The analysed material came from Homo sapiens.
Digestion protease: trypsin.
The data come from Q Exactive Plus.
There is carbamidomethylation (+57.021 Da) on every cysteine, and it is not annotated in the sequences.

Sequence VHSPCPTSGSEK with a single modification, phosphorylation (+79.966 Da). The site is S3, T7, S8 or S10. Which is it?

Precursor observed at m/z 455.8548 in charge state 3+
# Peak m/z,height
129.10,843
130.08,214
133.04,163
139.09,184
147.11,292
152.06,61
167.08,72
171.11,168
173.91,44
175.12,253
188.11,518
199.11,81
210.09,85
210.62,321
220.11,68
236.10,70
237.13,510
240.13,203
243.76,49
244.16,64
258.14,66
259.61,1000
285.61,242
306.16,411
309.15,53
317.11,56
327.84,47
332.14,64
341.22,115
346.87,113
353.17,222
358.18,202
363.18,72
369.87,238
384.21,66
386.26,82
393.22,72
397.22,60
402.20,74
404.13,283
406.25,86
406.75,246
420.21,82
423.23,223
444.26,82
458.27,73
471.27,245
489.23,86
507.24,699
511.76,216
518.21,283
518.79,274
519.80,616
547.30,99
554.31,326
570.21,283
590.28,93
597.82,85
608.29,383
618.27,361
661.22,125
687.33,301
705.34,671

The site is S3, and the peptide is written VHS[Phospho]PCPTSGSEK. The site that agrees with b3 at 404.13, y6 at 608.29 and y7 at 705.34 is S3 and not T7. The assignment to S3 agrees with y5 at 507.24, y6 at 608.29 and y7 at 705.34, while the assignment to S8 does not. The assignment to S3 agrees with y5 at 507.24, y6 at 608.29 and y7 at 705.34, while the assignment to S10 does not.

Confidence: almost certain, 99%
Fragment matches:
  147.11 y1
  363.18 y3
  420.21 y4
  507.24 y5
  608.29 y6
  705.34 y7
  353.17 y7 2+
  237.13 b2
  404.13 b3
  661.22 b5
  129.10 y1-H2O
  130.08 y1-NH3
  258.14 y2-H2O
  402.20 y4-H2O
  489.23 y5-H2O
  590.28 y6-H2O
  687.33 y7-H2O
  306.16 b3-H3PO4
  133.04 immonium C(cam)